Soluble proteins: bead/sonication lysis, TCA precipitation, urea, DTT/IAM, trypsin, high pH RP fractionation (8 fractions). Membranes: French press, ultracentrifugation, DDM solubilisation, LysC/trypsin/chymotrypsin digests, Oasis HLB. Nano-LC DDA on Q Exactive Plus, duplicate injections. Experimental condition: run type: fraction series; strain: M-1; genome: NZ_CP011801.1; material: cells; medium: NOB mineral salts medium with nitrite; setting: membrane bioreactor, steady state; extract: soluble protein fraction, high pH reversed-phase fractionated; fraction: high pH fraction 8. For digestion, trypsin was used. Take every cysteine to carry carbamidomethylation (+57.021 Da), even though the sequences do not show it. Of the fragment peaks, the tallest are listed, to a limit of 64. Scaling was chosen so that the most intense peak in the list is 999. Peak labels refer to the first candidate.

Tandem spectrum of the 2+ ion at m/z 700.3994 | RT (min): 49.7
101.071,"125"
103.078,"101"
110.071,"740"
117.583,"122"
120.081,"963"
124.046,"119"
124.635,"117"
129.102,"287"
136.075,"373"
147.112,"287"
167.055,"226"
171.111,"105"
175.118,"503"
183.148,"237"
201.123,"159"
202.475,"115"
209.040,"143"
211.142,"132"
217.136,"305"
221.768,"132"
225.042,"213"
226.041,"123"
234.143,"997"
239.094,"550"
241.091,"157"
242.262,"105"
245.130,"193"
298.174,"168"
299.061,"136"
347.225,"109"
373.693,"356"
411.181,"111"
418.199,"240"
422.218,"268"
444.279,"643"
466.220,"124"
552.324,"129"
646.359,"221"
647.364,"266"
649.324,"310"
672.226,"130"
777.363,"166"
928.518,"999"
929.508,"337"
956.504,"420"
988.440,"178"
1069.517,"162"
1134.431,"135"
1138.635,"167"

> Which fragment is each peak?
129.102: y1-H2O; 136.075: imm(Y); 147.112: y1; 234.143: y2; 298.174: PLS internal; 347.225: y3; 373.693: b6++; 422.218: b7++; 444.279: y4; 649.324: b5; 928.518: a8; 956.504: b8

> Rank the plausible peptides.
YRSELPPIPLSK (confidence 99%)

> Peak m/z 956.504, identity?
The identity of the m/z 956.504 peak is b8: the first 8 residues (YRSELPPI), charge 1+.

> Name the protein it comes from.
Uncharacterized protein (NITMOv2_0519, A0A0K2G7Q4), residues 42 to 53.

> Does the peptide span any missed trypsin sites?
missed=1; after R2.